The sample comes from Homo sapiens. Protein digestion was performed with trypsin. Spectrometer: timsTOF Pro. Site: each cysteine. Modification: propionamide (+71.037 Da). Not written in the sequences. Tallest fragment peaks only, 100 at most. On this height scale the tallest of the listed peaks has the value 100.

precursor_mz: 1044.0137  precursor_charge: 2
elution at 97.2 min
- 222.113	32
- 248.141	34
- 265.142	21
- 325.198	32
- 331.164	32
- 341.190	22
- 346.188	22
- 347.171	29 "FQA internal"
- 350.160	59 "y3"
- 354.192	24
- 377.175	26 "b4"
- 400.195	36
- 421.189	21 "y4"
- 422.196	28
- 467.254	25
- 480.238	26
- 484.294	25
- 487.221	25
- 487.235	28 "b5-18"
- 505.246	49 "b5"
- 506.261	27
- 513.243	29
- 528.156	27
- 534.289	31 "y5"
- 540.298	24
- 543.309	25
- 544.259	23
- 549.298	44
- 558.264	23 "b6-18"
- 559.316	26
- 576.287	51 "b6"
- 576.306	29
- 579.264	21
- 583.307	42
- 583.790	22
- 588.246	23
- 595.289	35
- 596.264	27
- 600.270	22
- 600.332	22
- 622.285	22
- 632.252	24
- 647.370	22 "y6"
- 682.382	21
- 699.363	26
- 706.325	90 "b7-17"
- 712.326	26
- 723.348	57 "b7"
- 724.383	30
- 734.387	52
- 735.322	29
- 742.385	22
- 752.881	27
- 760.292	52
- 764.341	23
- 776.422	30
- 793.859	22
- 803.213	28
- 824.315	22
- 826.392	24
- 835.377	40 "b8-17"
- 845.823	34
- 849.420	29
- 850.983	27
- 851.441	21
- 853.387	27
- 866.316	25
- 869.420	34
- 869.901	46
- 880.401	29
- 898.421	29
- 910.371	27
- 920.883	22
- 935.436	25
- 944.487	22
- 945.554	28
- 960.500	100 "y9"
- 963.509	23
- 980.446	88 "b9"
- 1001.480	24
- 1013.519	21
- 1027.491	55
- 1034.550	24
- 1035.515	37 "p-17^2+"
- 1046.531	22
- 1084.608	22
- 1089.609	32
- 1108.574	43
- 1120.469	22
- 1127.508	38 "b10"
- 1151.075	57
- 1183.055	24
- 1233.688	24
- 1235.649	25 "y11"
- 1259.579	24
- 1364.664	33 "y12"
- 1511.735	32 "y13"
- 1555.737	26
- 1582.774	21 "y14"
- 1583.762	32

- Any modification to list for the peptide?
  Modifications to report: none.

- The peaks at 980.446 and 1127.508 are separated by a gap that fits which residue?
  The observed gap, 147.062, agrees with the residue mass of phenylalanine (F), 147.068.

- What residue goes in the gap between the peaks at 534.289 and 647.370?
  The difference is 113.081, which corresponds to leucine or isoleucine (L/I), residue mass 113.084.

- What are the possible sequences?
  {"AGTFQAFEQFGQQLLAHGH": "firm"}